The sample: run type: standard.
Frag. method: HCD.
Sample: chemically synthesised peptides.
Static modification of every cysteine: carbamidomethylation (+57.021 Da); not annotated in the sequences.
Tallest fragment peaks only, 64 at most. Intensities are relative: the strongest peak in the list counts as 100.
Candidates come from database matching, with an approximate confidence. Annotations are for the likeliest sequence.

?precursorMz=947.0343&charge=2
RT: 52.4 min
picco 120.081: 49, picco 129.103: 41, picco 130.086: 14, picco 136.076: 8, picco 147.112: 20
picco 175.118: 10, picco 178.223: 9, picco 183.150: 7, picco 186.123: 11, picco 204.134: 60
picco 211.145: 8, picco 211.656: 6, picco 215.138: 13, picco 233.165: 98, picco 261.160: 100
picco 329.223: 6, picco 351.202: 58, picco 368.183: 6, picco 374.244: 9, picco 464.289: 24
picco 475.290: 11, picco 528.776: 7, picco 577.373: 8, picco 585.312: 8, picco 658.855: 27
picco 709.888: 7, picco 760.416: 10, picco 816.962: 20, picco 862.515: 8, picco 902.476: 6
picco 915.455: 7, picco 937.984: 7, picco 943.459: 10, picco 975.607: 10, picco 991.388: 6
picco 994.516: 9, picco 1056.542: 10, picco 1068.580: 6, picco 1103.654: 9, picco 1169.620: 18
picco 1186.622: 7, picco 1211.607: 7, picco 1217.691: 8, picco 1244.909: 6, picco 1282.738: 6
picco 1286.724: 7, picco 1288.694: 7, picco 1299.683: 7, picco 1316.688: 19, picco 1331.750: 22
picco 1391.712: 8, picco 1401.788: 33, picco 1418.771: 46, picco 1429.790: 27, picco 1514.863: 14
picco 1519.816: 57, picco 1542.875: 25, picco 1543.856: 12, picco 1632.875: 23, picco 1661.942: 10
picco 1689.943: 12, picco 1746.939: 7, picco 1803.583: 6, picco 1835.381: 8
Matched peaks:
| m/z | ion |
|---|---|
| 147.112 | y(1) |
| 204.134 | y(2) |
| 351.202 | y(3) |
| 464.289 | y(4) |
| 577.373 | y(5) |
| 862.515 | y(7) |
| 975.607 | y(8) |
| 1103.654 | y(9) |
| 1217.691 | y(10) |
| 1331.750 | y(11) |
| 1418.771 | y(12) |
| 709.888 | y(12)++ |
| 1519.816 | y(13) |
| 760.416 | y(13)++ |
| 1632.875 | y(14) |
| 816.962 | y(14)++ |
| 261.160 | b(2) |
| 374.244 | b(3) |
| 475.290 | b(4) |
| 1316.688 | b(11) |
| 658.855 | b(11)++ |
| 1429.790 | b(12) |
| 1542.875 | b(13) |
| 1689.943 | b(14) |
| 1746.939 | b(15) |
| 129.103 | y(1)-H2O |
| 130.086 | y(1)-NH3 |
| 186.123 | y(2)-H2O |
| 1169.620 | b(10)-H2O |
| 1299.683 | b(11)-NH3 |
| 233.165 | a(2) |
| 1288.694 | a(11) |
| 1401.788 | a(12) |
| 1514.863 | a(13) |
| 1661.942 | a(14) |
| 215.138 | internal IT |
| 120.081 | F immonium |
Proposed sequence: FLITSNNQLREILFGK (secure)
Elemental formula: C87H141N23O24; Explained intensity: 82%; Measured neutral mass: 1892.054 Da; Order not fixed by the main ion series: F1-L2, R10-E11